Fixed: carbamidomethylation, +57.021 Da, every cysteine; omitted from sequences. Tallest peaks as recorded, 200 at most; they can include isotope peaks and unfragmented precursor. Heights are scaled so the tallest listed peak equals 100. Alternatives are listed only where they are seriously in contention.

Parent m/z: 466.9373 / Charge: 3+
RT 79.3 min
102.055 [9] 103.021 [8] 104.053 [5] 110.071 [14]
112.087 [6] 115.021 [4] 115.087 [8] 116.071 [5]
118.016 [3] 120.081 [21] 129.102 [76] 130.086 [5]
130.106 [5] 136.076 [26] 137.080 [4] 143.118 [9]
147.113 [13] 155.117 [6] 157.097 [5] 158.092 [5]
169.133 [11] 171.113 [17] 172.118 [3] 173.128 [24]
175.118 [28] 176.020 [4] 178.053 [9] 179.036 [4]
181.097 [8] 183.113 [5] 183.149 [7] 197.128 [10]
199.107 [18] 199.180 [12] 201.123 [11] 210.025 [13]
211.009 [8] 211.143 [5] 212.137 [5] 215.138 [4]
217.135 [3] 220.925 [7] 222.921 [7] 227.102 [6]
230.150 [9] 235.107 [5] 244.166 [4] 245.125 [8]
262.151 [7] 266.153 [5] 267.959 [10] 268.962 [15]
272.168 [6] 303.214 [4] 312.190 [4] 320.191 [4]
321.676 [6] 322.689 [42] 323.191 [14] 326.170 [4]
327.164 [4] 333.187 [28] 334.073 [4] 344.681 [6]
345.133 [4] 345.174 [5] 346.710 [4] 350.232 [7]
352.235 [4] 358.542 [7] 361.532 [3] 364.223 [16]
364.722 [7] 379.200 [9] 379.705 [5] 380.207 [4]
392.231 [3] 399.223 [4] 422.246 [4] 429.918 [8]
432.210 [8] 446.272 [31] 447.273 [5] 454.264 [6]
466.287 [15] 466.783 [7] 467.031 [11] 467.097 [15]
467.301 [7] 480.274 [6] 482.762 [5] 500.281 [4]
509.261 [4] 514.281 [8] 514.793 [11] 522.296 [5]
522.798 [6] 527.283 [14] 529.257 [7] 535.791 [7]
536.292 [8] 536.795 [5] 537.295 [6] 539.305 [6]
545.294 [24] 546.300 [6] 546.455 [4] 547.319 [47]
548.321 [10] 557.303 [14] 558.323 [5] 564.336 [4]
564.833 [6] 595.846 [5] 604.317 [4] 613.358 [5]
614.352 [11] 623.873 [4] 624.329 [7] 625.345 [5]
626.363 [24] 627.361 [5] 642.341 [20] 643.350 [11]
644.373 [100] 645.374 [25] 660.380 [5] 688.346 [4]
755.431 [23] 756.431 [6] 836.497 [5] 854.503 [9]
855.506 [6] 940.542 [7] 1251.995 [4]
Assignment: LSTKDPLPTIASR
Confidence: 99%
PTMs: none; Elemental formula: C61H107N17O20; Calculated mass: 1397.7878 Da; Bond coverage: 9 of 12; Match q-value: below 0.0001; From protein: Large ribosomal subunit protein mL37 (MRPL37, Q9BZE1); Residues: 230-242; Neutral mass: 1397.790 Da
Fragment matches:
ion	m/z
immonium R-NH3	112.087
y1-NH3	158.092
internal PT-CO	171.113
internal PT-CO iso1	172.118
a2	173.128
y1	175.118
internal PT-H2O	181.097
b2-H2O	183.113
internal PL-CO	183.149
internal TI-H2O	197.128
internal PT	199.107
b2	201.123
internal PL	211.143
internal TK-H2O	212.137
internal TI	215.138
internal TK	230.150
y2-NH3	245.125
y2	262.151
internal LPT	312.190
b6^2+	321.676
y6^2+	322.689
y6^2+ iso1	323.191
internal DPL	326.170
internal TKD-H2O	327.164
y3	333.187
internal TKD	345.174
internal STKD	432.210
y4	446.272
y4 iso1	447.273
internal KDPL	454.264
b5-H2O	527.283
b5	545.294
b5 iso1	546.300
y5	547.319
y5 iso1	548.321
a6	614.352
b6-H2O	624.329
y6-H2O	626.363
y6-H2O iso1	627.361
b6	642.341
b6 iso1	643.350
y6	644.373
y6 iso1	645.374
b7	755.431
b7 iso1	756.431
y8-H2O	836.497
y8	854.503
y8 iso1	855.506

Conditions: Species in the dataset: Homo sapiens and Mus musculus. The digestion used trypsin. The spectra were recorded on Q Exactive.